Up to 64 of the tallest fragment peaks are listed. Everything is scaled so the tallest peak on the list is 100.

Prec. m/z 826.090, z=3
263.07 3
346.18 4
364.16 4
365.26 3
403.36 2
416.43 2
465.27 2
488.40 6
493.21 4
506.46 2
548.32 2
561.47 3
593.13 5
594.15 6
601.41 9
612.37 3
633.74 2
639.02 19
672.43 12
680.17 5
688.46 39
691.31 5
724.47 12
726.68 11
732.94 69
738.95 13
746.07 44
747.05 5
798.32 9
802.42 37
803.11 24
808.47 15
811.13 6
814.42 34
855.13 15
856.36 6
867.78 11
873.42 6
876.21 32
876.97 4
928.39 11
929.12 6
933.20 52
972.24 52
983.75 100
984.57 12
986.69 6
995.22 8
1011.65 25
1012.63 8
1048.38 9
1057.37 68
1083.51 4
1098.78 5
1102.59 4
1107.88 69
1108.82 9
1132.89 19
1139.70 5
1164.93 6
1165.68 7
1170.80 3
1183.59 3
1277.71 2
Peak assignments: 488.40 is y4 | 601.41 is y5 +I | 672.43 is y6 +A | 1011.65 is y9 +PEL | 506.46 is y9^2 | 1139.70 is y10 +Q | 639.02 is y11^2 +H | 688.46 is y12^2 +V | 746.07 is y13^2 +D | 802.42 is y14^2 +L | 876.21 is y15^2 +F | 933.20 is y16^2 +N | 983.75 is y17^2 +T | 1057.37 is y18^2 +F | 1107.88 is y19^2 +T | 738.95 is y19^3 | 263.07 is b2 +FD | 364.16 is b3 +T | 612.37 is b5 +FT | 873.42 is b7 +NF | 995.22 is b17^2 | 1048.38 is y18-H2O^2 | 346.18 is b3-H2O | 493.21 is b4-H2O | 1083.51 is b9-H2O | 1183.59 is b10-NH3 | 724.47 is b12-H2O^2 | 1012.63 is y9+i
Candidate sequences:
- FDTFTNFLDVHQPELAIVFGR(+10)	99%
Modified residues: a heavy SILAC label on R21
Calculated mass: 2475.2462 Da
Share of listed intensity explained: 61%
Source protein: DEAD-box ATP-dependent RNA helicase CshA (cshA, Q99SH6)
Organism: Staphylococcus aureus
Order taken from the database: F1-D2, P13-L15, V18-R21

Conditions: The sample derives from Staphylococcus aureus subsp. aureus str. Newman. Experimental condition: strain: Newman; material: cells; medium: chemically defined medium without methionine; treatment: methionine addition after methionine deprivation; dose: 10 mM methionine. Digestion protease: trypsin. Fragment tolerance: 0.5 m/z.